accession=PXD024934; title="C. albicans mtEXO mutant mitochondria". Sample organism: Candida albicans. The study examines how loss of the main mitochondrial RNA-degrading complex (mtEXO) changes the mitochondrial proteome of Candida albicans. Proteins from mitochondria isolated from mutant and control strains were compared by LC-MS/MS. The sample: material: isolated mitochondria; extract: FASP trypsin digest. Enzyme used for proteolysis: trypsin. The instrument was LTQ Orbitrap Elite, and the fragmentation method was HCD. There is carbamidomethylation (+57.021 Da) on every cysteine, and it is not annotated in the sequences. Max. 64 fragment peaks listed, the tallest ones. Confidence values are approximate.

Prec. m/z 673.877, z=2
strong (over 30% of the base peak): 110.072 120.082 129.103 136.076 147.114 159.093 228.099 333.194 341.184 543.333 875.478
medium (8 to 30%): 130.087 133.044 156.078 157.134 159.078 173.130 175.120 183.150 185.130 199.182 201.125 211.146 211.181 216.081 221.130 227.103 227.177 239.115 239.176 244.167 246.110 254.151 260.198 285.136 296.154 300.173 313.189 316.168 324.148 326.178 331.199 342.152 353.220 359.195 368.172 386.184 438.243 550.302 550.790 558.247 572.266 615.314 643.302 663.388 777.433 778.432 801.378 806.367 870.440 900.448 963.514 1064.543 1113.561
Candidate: SASLLPPNAGLLGH [very high, 98%]
Intensity explained: 25%
Backbone bonds with an ion: 6 of 13
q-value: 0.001
Measured neutral mass: 1345.739 Da
Cleavage: one end was not made by the enzyme
Peak assignments: 156.078: y1, 778.432: y8, 875.478: y9, 438.243: y9^2, 159.078: b2, 246.110: b3, 359.195: b4, 228.099: b3-H2O, 331.199: a4, 550.302: internal PPNAGL, 110.072: Imm-H